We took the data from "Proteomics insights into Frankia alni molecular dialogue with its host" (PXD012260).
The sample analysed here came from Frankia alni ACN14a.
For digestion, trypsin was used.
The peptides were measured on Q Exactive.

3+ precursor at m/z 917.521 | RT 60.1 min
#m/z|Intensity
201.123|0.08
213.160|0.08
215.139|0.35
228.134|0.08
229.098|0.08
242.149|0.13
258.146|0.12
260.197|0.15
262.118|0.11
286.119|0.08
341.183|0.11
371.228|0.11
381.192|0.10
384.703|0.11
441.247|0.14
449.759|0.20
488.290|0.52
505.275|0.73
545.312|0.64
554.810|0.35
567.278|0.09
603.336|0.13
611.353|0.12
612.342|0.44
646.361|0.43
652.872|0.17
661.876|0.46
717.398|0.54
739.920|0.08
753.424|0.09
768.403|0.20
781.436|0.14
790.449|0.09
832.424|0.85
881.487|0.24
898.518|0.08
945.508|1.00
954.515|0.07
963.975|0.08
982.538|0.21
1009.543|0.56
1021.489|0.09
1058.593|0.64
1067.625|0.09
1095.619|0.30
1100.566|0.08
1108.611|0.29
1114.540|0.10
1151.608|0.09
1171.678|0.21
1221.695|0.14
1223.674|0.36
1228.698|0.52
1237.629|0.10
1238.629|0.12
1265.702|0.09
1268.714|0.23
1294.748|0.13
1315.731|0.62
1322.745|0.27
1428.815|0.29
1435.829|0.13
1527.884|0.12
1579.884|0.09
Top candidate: TLPSRPTTQLQVLSGLLLDATGPMLK
Certainty: 0.95
Other possibilities: none in contention
Modified residues: none
Matched intensity: 70%
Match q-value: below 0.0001
Protein's organism: Frankia alni
Measured neutral mass: 2749.541 Da
Residues the ladder does not order: T1-L2, P3-T7, T8-Q9, P23-M24, L25-K26
What each peak is: int(LS) 201.123, int(VL) 213.160, b2 215.139, int(QV) 228.134, int(QL) 242.149, int(LSG) 258.146, y2 260.197, int(LSGL) 371.228, y4 488.290, y5 545.312, b11-H2O^2 603.336, b11^2 612.342, y6 646.361, b12-H2O^2 652.872, b12^2 661.876, y7 717.398, b7 753.424, b15-H2O^2 781.436, b15^2 790.449, y8 832.424, y9 945.508, b9 982.538, y10 1058.593, a10 1067.625, b10 1095.619, y11 1171.678, b11 1223.674, y12 1228.698, y24^2 1268.714, a12 1294.748, y13 1315.731, b12 1322.745, y14 1428.815, b13 1435.829, y15 1527.884, b15 1579.884